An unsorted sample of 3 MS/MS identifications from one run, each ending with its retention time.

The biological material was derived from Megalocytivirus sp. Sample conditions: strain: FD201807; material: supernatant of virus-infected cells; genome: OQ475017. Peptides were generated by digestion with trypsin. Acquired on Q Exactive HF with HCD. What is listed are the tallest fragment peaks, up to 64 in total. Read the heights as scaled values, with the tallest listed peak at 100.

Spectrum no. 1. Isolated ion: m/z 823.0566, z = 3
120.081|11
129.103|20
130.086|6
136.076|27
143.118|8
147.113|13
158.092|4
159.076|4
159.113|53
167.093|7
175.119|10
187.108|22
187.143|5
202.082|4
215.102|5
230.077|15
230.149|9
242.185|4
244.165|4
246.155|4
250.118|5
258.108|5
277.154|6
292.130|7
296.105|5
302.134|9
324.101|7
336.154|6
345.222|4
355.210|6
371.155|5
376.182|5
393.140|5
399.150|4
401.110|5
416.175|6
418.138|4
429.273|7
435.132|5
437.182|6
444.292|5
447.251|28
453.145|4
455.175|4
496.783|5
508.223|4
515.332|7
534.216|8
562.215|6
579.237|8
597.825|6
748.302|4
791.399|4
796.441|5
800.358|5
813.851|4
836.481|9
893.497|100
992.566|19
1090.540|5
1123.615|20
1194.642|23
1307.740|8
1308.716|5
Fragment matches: y1+ (175.119), y2+ (246.155), y3+ (345.222), y4+ (444.292), y5+ (515.332), y6++ (355.210), y7+ (796.441), y8+ (893.497), y8++ (447.251), y9+ (992.566), y9++ (496.783), y10+ (1123.615), y11+ (1194.642), y11++ (597.825), y12+ (1307.740), b2+ (187.108), b3+ (302.134), y1-NH3+ (158.092), b4-H2O+ (399.150), b5-H2O+ (562.215), a2+ (159.113), int. VD (215.102), int. QE (258.108), int. YL (277.154), int. YQ (292.130), int. C(cam)Y-CO (296.105), int. C(cam)Y (324.101), int. QEC(cam) (418.138), int. EC(cam)Y-H2O (435.132), int. EC(cam)Y (453.145), int. C(cam)YLA (508.223), Imm-Y (136.076)
Proposed peptide: SVDDYQEC(cam)YLAMVPSH(cam)AVVAR
Match confidence: 90%
Recorded at 48.5 min

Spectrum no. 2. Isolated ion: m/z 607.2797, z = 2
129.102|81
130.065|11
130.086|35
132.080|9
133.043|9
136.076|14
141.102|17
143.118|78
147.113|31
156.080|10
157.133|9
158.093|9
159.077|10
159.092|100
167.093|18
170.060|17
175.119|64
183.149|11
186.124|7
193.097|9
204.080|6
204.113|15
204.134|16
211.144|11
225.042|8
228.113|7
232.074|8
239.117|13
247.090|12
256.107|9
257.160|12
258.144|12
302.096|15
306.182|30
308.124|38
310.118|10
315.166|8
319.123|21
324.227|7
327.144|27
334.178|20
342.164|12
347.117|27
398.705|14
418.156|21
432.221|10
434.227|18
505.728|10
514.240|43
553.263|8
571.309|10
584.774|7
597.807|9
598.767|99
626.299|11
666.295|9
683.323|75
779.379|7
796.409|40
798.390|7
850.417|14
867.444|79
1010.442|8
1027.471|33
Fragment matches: y1+ (175.119), y3+ (432.221), y4+ (626.299), y5+ (683.323), y5++ (342.164), y6+ (796.409), y6++ (398.705), y7+ (867.444), y7++ (434.227), y8+ (1027.471), y8++ (514.240), b2+ (347.117), b3+ (418.156), y1-NH3+ (158.093), y5-NH3+ (666.295), y6-NH3+ (779.379), y7-NH3+ (850.417), y8-NH3+ (1010.442), y8-NH3++ (505.728), a2+ (319.123), parent-NH3++ (598.767), int. C(cam)A-CO (204.080), int. C(cam)A (232.074), Imm-C(cam) (133.043), Imm-W (159.092)
Proposed peptide: WC(cam)AIGH(cam)QER
Match confidence: 85%
Recorded at 14.3 min

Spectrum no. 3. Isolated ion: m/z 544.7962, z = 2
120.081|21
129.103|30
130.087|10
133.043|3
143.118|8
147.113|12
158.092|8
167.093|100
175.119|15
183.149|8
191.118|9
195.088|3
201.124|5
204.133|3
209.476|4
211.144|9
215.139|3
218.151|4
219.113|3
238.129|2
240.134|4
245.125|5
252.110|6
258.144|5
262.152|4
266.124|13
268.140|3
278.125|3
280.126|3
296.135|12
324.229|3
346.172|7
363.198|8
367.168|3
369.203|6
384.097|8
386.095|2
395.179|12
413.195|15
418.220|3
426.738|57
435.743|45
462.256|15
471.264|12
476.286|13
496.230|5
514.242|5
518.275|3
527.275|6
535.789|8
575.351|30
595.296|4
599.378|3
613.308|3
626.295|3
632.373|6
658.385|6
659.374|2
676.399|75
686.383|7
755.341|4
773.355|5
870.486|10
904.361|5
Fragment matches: y1+ (175.119), y2+ (262.152), y3+ (363.198), y4+ (476.286), y5+ (575.351), y6+ (676.399), y7+ (870.486), y7++ (435.743), y8++ (471.264), b2+ (219.113), b3+ (413.195), b4+ (514.242), b5+ (613.308), y1-NH3+ (158.092), y2-NH3+ (245.125), y3-NH3+ (346.172), y6-H2O+ (658.385), y6-NH3+ (659.374), y7-H2O++ (426.738), y8-H2O++ (462.256), b3-H2O+ (395.179), b4-H2O+ (496.230), b5-H2O+ (595.296), a2+ (191.118), parent-H2O++ (535.789), int. TV (201.124), int. IT (215.139), int. AH(cam)-CO (238.129), int. AH(cam) (266.124), int. H(cam)T-CO (268.140), int. H(cam)T-H2O (278.125), int. H(cam)T (296.135), Imm-F (120.081)
Proposed peptide: FAH(cam)TVITSR
Match confidence: 90%
Recorded at 14.0 min